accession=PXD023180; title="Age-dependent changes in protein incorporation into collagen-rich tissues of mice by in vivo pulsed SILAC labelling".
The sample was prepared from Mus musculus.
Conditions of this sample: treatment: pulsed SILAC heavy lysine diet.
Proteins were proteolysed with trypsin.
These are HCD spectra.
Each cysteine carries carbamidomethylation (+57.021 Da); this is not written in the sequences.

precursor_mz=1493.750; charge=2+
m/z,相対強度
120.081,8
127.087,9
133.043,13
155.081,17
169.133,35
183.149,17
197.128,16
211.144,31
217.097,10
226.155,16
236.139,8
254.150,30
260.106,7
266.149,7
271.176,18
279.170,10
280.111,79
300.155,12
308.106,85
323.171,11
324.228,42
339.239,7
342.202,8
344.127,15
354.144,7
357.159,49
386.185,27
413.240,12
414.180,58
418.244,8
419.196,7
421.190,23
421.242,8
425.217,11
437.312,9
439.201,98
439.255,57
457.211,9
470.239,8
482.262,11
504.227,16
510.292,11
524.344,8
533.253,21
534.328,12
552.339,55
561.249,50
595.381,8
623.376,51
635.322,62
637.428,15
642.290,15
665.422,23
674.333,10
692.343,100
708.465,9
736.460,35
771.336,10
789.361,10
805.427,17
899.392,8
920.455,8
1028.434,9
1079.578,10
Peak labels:
- y2 +FL, 279.170
- y3 +C, 439.201
- y5 +PV, 635.322
- y6 +G, 692.343
- y7 +I, 805.427
- y8 +D, 920.455
- b2 +LP, 211.144
- b3 +I, 324.228
- b4 +I, 437.312
- b5 +D, 552.339
- b6 +I, 665.422
- b7 +A, 736.460
- b10 +PMD, 1079.578
- y3-H2O, 421.190
- b5-H2O, 534.328
- a2, 183.149
- a5, 524.344
- a6, 637.428
- a7, 708.465
- int GPV, 254.150
- int DIA, 300.155
- int IID, 342.202
- int PMD, 344.127
- int PVC, 357.159
- int IDIA, 413.240
- int GPVC, 414.180
- int FGVD, 419.196
- int PIID, 439.255
- int PMDI, 457.211
- int PVCF, 504.227
- int PIIDIA, 623.376
- Imm-F, 120.081
- Imm-C(cam), 133.043
What it could be:
* LPIIDIAPMDIGGAEQEFGVDIGPVCFL (0.90)
Molecular formula: C136H212N30O41S2 | Protein match: Collagen alpha-1(II) chain (Col2a1, P28481) | Position in protein: 1460-1487 | Organism: Mus musculus | Order not shown by the fragments: L1-P2, P8-D10, I11-V20, P24-V25, F27-L28